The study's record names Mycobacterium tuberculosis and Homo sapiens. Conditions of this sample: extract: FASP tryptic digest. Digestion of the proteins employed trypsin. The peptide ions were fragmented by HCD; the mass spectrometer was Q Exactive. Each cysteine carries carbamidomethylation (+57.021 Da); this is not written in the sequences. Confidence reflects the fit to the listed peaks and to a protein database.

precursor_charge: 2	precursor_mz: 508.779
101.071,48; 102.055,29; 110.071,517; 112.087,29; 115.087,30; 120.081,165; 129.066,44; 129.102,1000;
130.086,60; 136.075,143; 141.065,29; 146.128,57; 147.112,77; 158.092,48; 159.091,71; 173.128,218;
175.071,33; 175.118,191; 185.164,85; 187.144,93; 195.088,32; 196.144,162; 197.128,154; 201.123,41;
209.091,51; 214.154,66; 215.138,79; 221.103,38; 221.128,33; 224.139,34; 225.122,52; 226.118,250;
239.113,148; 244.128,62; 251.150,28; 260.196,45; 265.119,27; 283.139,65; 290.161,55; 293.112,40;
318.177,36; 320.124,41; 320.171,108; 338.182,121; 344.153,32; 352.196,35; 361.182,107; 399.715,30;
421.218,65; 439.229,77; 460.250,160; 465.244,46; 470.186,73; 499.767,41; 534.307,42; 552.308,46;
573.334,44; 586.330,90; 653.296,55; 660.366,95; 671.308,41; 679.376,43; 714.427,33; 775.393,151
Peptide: QPAPAITYR, probability 98%
Modified residues: none
Elemental formula: C46H73N13O13
Monoisotopic mass: 1015.5451 Da
Share of listed intensity explained: 22%
Cleavage: one end was not made by the enzyme
Peak identities: 101.071 is a1+, 112.087 is R-NH3 immonium, 136.075 is Y immonium, 158.092 is y1-NH3+, 175.118 is y1+, 209.091 is b2-NH3+, 226.118 is b2+, 320.171 is y2-H2O+, 338.182 is y2+, 421.218 is y3-H2O+, 439.229 is y3+, 465.244 is b5+, 534.307 is y4-H2O+, 552.308 is y4+, 679.376 is b7+